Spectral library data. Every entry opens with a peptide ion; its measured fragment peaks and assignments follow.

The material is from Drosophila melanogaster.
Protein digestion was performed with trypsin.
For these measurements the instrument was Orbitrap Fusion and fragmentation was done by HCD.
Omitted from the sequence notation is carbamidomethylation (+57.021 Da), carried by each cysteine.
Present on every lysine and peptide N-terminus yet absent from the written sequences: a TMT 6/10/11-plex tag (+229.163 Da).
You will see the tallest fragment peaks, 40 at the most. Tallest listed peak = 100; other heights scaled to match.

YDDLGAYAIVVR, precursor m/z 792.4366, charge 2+
picco 110.071 int. 11
picco 120.081 int. 20
picco 136.076 int. 20 "immonium Y"
picco 156.077 int. 12
picco 158.092 int. 7 "y1-NH3"
picco 175.119 int. 21 "y1"
picco 225.098 int. 11
picco 227.955 int. 8
picco 227.965 int. 12
picco 230.170 int. 100 "tag ion"
picco 235.119 int. 8
picco 253.129 int. 11
picco 315.258 int. 29
picco 326.145 int. 8
picco 329.238 int. 8
picco 343.254 int. 80
picco 428.344 int. 11
picco 456.338 int. 41
picco 457.296 int. 8
picco 492.747 int. 9
picco 506.743 int. 16
picco 508.260 int. 8 "b2"
picco 513.361 int. 34
picco 515.747 int. 10
picco 548.263 int. 13
picco 616.351 int. 9
picco 623.287 int. 14 "b3"
picco 632.434 int. 15
picco 660.428 int. 18
picco 678.440 int. 9
picco 775.453 int. 38
picco 864.431 int. 16 "b6"
picco 961.582 int. 16 "y9"
picco 1027.493 int. 10 "b7"
picco 1076.610 int. 12 "y10"
picco 1098.530 int. 15 "b8"
picco 1191.635 int. 9 "y11"
picco 1425.735 int. 19
picco 1428.745 int. 10
picco 1429.745 int. 13
Match confidence: 99%

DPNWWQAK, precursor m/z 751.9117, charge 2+
picco 110.071 int. 10
picco 136.075 int. 7
picco 159.091 int. 13 "immonium W"
picco 173.149 int. 7
picco 175.119 int. 8
picco 176.159 int. 6
picco 186.153 int. 6
picco 188.160 int. 9
picco 212.103 int. 32 "int PN"
picco 227.964 int. 10
picco 230.169 int. 92 "tag ion"
picco 248.180 int. 6
picco 273.212 int. 29
picco 345.196 int. 100 "b1"
picco 358.228 int. 7
picco 369.176 int. 6
picco 376.275 int. 45 "y1"
picco 398.182 int. 15 "int PNW"
picco 447.313 int. 45 "y2"
picco 528.296 int. 13 "a3"
picco 556.294 int. 22 "b3"
picco 558.345 int. 8 "y3-NH3"
picco 575.370 int. 36 "y3"
picco 601.345 int. 7
picco 714.377 int. 34 "a4"
picco 742.370 int. 25 "b4"
picco 743.396 int. 12 "precursor-NH3²⁺"
picco 756.878 int. 10
picco 761.450 int. 38 "y4"
picco 803.411 int. 9
picco 900.457 int. 11 "a5"
picco 928.452 int. 18 "b5"
picco 947.531 int. 16 "y5"
picco 1016.519 int. 6
picco 1028.514 int. 7 "a6"
picco 1056.509 int. 19 "b6"
picco 1158.623 int. 50 "y7"
picco 1344.673 int. 13
picco 1347.700 int. 8
picco 1348.697 int. 10
Match confidence: 99%

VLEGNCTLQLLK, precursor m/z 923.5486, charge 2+
picco 136.075 int. 5
picco 173.149 int. 6
picco 176.160 int. 12
picco 188.159 int. 11
picco 227.955 int. 11
picco 227.965 int. 17
picco 230.169 int. 100 "tag ion"
picco 301.243 int. 42 "a1"
picco 329.238 int. 55 "b1"
picco 376.275 int. 56 "y1"
picco 442.321 int. 33 "b2"
picco 489.360 int. 42 "y2"
picco 543.372 int. 8 "a3"
picco 571.366 int. 30 "b3"
picco 602.444 int. 26 "y3"
picco 628.387 int. 14 "b4"
picco 713.474 int. 7 "y4-NH3"
picco 730.504 int. 23 "y4"
picco 742.428 int. 14 "b5"
picco 843.590 int. 20 "y5"
picco 874.466 int. 11 "a6"
picco 902.461 int. 16 "b6"
picco 915.031 int. 8 "precursor-NH3²⁺"
picco 944.634 int. 7 "y6"
picco 975.515 int. 6 "a7"
picco 1003.509 int. 25 "b7"
picco 1116.590 int. 23 "b8"
picco 1133.615 int. 12
picco 1216.648 int. 7 "a9"
picco 1218.706 int. 7 "y8"
picco 1244.649 int. 40 "b9"
picco 1275.728 int. 16 "y9"
picco 1357.734 int. 17 "b10"
picco 1404.772 int. 9 "y10"
picco 1470.812 int. 8 "b11"
picco 1517.852 int. 15 "y11"
picco 1687.964 int. 16
picco 1688.957 int. 25
picco 1690.970 int. 8
picco 1691.970 int. 15
Match confidence: 99%